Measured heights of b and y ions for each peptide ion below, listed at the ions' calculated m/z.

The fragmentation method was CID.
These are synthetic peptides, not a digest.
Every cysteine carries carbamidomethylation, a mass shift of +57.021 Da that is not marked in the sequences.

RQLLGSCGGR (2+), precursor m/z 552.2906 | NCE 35
175.119/95 (y1)
268.616/143 (y5(2+))
285.167/95 (b2)
289.162/48 (y3)
353.669/48 (y7(2+))
398.251/143 (b3)
449.193/95 (y4)
465.235/143 (b9(2+))
511.335/523 (b4)
536.225/95 (y5)
568.357/190 (b5)
593.246/333 (y6)
655.389/238 (b6)
706.330/333 (y7)
815.419/238 (b7)
819.414/571 (y8)
872.441/190 (b8)
929.462/523 (b9)
947.473/999 (y9)

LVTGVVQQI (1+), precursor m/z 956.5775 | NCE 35
371.229/130 (b4)
388.219/120 (y3)
470.297/230 (b5)
487.287/120 (y4)
569.366/290 (b6)
586.356/30 (y5)
643.377/80 (y6)
697.424/480 (b7)
744.425/569 (y7)
825.483/999 (b8)
843.493/20 (y8)

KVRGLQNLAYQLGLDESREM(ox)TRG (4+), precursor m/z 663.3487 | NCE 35
333.188/30 (y3)
341.722/40 (b6(2+))
381.893/20 (b10(3+))
384.272/20 (b3)
398.743/40 (b7(2+))
424.579/20 (b11(3+))
426.703/80 (y7(2+))
441.293/150 (b4)
455.285/240 (b8(2+))
460.558/20 (y12(3+))
462.273/10 (b12(3+))
480.223/30 (y4)
490.804/180 (b9(2+))
491.225/250 (y8(2+))
503.244/20 (y13(3+))
518.975/20 (b14(3+))
548.738/90 (y9(2+))
554.377/40 (b5)
557.318/50 (b15(3+))
572.335/200 (b10(2+))
581.277/40 (y15(3+))
605.280/100 (y10(2+))
609.266/20 (y5)
618.972/30 (y16(3+))
629.343/60 (b17(3+))
633.791/809 (y11(2+))
636.365/190 (b11(2+))
681.376/20 (b18(3+))
682.436/60 (b6)
690.333/519 (y12(2+))
692.907/270 (b12(2+))
699.672/20 (y18(3+))
721.417/20 (b13(2+))
737.367/20 (y19(3+))
754.362/370 (y13(2+))
756.374/20 (y20(3+))
765.367/20 (y6)
773.402/10 (b20(3+))
777.959/40 (b14(2+))
796.479/50 (b7)
807.085/20 (b21(3+))
808.408/40 (y21(3+))
835.894/999 (y14(2+))
841.431/150 (y22(3+))
852.399/20 (y7)
859.118/40 (b22(3+))
871.412/719 (y15(2+))
899.994/40 (b16(2+))
909.563/50 (b8)
927.954/40 (y16(2+))
980.600/70 (b9)
981.442/60 (y8)
984.976/30 (y17(2+))
1143.663/20 (b10)

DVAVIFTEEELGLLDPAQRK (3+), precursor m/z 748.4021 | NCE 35
215.103/20 (b2)
286.140/110 (b3)
357.698/30 (y6(2+))
385.208/140 (b4)
470.782/20 (y8(2+))
498.292/70 (b5)
499.293/30 (y9(2+))
599.362/40 (y5)
620.356/30 (y11(2+))
645.361/30 (b6)
684.878/40 (y12(2+))
714.389/10 (y6)
799.923/120 (y14(2+))
873.457/549 (y15(2+))
875.451/20 (b8)
929.999/999 (y16(2+))
979.533/250 (y17(2+))
997.579/10 (y9)
1015.052/559 (y18(2+))

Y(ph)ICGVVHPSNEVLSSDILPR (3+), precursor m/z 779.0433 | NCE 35
272.172/190 (y2)
350.703/10 (y6(2+))
357.121/80 (b2)
385.256/160 (y3)
450.761/30 (y8(2+))
455.188/10 (b7(2+))
498.340/240 (y4)
500.295/30 (y9(2+))
503.714/20 (b8(2+))
517.152/130 (b3)
547.230/20 (b9(2+))
564.817/70 (y10(2+))
574.173/30 (b4)
604.252/20 (b10(2+))
613.367/200 (y5)
665.354/100 (y12(2+))
668.773/380 (b11(2+))
673.242/220 (b5)
700.399/370 (y6)
713.880/230 (y13(2+))
718.307/889 (b12(2+))
772.310/50 (b6)
787.431/599 (y7)
818.365/200 (b14(2+))
831.944/260 (y15(2+))
861.881/90 (b15(2+))
881.478/50 (y16(2+))
900.515/609 (y8)
909.369/330 (b7)
919.395/310 (b16(2+))
975.937/500 (b17(2+))
990.004/470 (y18(2+))
999.583/100 (y9)
1006.422/30 (b8)
1032.479/999 (b18(2+))
1046.546/30 (y19(2+))
1081.005/80 (b19(2+))
1093.454/20 (b9)
1128.626/10 (y10)
1207.497/20 (b10)
1242.669/20 (y11)
1329.701/30 (y12)
1336.539/40 (b11)
1435.608/50 (b12)
1548.692/30 (b13)

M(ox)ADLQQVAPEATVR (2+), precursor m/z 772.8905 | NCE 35
274.187/10 (y2)
334.107/50 (b3)
375.235/50 (y3)
446.272/50 (y4)
447.191/60 (b4)
575.249/110 (b5)
672.367/999 (y6)
703.308/120 (b6)
743.405/829 (y7)
802.376/360 (b7)
842.473/230 (y8)
873.413/490 (b8)
970.466/220 (b9)
1098.590/130 (y10)
1099.509/80 (b10)
1170.546/40 (b11)
1211.674/40 (y11)
1271.594/20 (b12)
1326.701/20 (y12)
1370.662/20 (b13)

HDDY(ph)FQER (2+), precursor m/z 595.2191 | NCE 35
175.119/60 (y1)
253.093/410 (b2)
304.162/80 (y2)
306.078/30 (b4(2+))
368.120/170 (b3)
432.220/90 (y3)
508.163/10 (b7(2+))
526.690/20 (y7(2+))
579.289/180 (y4)
611.150/110 (b4)
758.218/140 (b5)
822.318/420 (y5)
886.277/130 (b6)
937.345/939 (y6)
1015.319/240 (b7)
1052.372/999 (y7)

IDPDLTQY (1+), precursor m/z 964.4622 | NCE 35
310.140/20 (y2)
326.171/40 (b3)
411.187/60 (y3)
441.198/30 (b4)
524.271/60 (y4)
554.282/190 (b5)
655.330/400 (b6)
736.351/999 (y6)
783.388/809 (b7)
851.378/20 (y7)

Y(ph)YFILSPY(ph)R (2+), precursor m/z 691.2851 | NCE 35
407.100/60 (b2)
418.149/50 (y2)
488.239/60 (y7(2+))
515.201/260 (y3)
554.169/270 (b3)
569.770/20 (y8(2+))
602.233/999 (y4)
667.253/539 (b4)
715.317/380 (y5)
780.337/559 (b5)
828.402/200 (y6)
867.369/110 (b6)
964.422/20 (b7)
975.470/140 (y7)
1138.533/70 (y8)
1207.451/60 (b8)

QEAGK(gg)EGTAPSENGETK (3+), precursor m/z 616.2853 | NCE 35
248.160/40 (y2)
258.108/20 (b2)
329.146/10 (b3)
386.167/20 (b4)
431.201/999 (y8(2+))
434.225/20 (y4)
458.212/30 (b8(2+))
466.720/290 (y9(2+))
493.731/140 (b9(2+))
517.243/10 (y10(2+))
545.754/30 (y11(2+))
548.267/30 (y5)
677.310/40 (y6)
731.344/10 (y13(2+))
759.855/60 (y14(2+))
764.342/70 (y7)
795.374/100 (y15(2+))
800.348/30 (b15(2+))
861.395/899 (y8)
915.417/20 (b8)
932.432/60 (y9)
986.454/60 (b9)
1090.501/10 (y11)

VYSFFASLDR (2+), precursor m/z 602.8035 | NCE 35
175.119/20 (y1)
263.139/250 (b2)
290.146/70 (y2)
350.171/90 (b3)
403.230/100 (y3)
428.222/20 (y7(2+))
471.738/50 (y8(2+))
490.262/370 (y4)
497.239/50 (b4)
553.269/60 (y9(2+))
561.299/360 (y5)
644.308/90 (b5)
708.367/420 (y6)
715.345/120 (b6)
802.377/30 (b7)
855.436/210 (y7)
915.461/40 (b8)
942.468/999 (y8)
1030.488/30 (b9)
1105.531/30 (y9)

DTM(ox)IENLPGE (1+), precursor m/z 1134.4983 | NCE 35
606.244/10 (b5)
720.287/30 (b6)
771.388/10 (y7)
833.371/999 (b7)
930.424/20 (b8)
987.445/30 (b9)